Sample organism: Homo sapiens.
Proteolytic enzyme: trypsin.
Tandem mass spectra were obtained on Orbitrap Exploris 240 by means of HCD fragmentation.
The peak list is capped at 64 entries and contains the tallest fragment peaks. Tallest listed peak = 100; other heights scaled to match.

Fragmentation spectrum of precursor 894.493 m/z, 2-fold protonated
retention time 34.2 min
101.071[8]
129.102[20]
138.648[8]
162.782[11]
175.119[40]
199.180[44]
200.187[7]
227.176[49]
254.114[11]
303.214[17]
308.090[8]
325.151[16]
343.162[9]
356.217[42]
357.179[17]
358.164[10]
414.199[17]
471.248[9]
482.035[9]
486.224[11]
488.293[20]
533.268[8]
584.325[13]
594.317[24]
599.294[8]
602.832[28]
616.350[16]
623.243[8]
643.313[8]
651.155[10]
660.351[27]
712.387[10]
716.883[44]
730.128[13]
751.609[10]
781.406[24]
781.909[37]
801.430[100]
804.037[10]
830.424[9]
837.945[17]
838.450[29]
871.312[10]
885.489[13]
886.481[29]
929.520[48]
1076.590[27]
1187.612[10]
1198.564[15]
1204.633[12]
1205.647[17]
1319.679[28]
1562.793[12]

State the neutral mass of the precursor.
From (m/z − 1.00728) × 2 we get 1786.971 Da.

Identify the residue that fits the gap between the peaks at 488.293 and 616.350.
The two peaks differ by 128.057; this matches glutamine (Q), residue mass 128.059.

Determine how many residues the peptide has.
Length: 15 residues.

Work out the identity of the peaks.
y1 = 175.119; y2 = 303.214; y4 = 488.293; y5 = 616.350; y7 = 801.430; y8 = 929.520; y9 = 1076.590; y10^2 = 602.832; y11 = 1319.679; y11^2 = 660.351; y12^2 = 716.883; y13^2 = 781.406; y14^2 = 837.945; b2 = 227.176; b3 = 356.217; b5 = 584.325; b6 = 712.387; y10-NH3 = 1187.612; y10-NH3^2 = 594.317; a2 = 199.180; precursor-H2O^2 = 885.489; internal LDQ = 357.179; Q immonium = 101.071; y13^2+i = 781.909; y14^2+i = 838.450

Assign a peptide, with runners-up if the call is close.
  ILELDQFKGQQGQKR (firm, 99%)

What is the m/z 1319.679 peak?
The annotation at m/z 1319.679 is y11, which stands for the last 11 residues (DQFKGQQGQKR), charge 1+.

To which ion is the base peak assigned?
The peak at m/z 801.430 is the ion y7, which here means the last 7 residues (GQQGQKR), charge 1+.

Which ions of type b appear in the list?
b2, b3, b5 and b6.

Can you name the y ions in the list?
y1, y2, y4, y5, y7, y8, y9, y10, y11, y12, y13 and y14.